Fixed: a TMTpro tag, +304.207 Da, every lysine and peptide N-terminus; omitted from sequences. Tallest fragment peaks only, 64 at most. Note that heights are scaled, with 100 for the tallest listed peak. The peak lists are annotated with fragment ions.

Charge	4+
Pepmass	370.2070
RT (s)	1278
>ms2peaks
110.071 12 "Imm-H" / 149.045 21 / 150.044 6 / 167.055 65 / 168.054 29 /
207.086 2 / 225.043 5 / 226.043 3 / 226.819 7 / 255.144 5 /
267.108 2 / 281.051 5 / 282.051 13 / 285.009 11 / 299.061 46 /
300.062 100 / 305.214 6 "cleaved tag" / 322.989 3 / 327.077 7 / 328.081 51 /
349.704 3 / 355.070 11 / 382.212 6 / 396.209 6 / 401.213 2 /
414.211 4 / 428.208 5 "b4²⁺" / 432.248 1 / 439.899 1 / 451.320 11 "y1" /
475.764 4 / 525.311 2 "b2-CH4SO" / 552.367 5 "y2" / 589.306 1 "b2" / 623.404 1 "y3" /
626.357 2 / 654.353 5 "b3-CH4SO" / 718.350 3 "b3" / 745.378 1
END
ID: M(ox)HEHATK (probable)
Mods: oxidation on M1 | Elemental formula: C51[13C]14H106N14[15N]4O18S | Monoisotopic mass: 1476.8004 Da | Bonds covered: 5 of 6 | Residues whose order the peaks leave open: M1-H2

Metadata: For digestion, trypsin was used. The measurements were made on Orbitrap Fusion Lumos.